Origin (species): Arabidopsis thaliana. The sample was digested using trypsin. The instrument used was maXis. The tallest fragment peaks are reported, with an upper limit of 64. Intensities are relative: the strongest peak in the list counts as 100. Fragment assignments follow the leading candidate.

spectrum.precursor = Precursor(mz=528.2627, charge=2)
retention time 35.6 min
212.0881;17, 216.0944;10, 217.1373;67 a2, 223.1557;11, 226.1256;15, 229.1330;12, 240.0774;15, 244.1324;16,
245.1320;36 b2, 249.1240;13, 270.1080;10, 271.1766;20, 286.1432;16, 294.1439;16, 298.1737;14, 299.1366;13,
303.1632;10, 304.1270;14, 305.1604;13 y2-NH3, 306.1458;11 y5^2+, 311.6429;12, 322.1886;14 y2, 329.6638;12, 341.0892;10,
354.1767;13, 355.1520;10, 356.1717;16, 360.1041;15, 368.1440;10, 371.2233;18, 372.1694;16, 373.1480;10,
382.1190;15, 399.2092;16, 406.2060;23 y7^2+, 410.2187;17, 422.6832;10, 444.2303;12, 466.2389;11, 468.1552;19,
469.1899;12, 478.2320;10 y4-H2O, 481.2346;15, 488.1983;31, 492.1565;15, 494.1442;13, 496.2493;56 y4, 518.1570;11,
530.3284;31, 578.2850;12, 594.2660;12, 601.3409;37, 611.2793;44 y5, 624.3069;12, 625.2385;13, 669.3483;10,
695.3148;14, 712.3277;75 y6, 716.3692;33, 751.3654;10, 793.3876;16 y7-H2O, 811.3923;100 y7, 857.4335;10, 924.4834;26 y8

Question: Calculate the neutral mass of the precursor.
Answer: The value is 1054.511 Da, the product of (m/z − 1.00728) and 2.

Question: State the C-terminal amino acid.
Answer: R, that is, arginine.

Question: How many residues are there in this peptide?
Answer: The peptide is 9 residues long.

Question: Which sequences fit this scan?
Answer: MLVTDSSFR
Confidence: very strong

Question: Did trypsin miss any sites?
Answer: No, none.

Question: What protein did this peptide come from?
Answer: Delta-1-pyrroline-5-carboxylate synthase B (P5CSB, P54888), residues 121 to 129 (not unique: other genes encoding it, 2).

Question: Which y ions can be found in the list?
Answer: y2, y4, y5, y6, y7 and y8.

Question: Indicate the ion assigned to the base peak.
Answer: Peak m/z 811.3923 -> y7: the last 7 residues (VTDSSFR), charge 1+.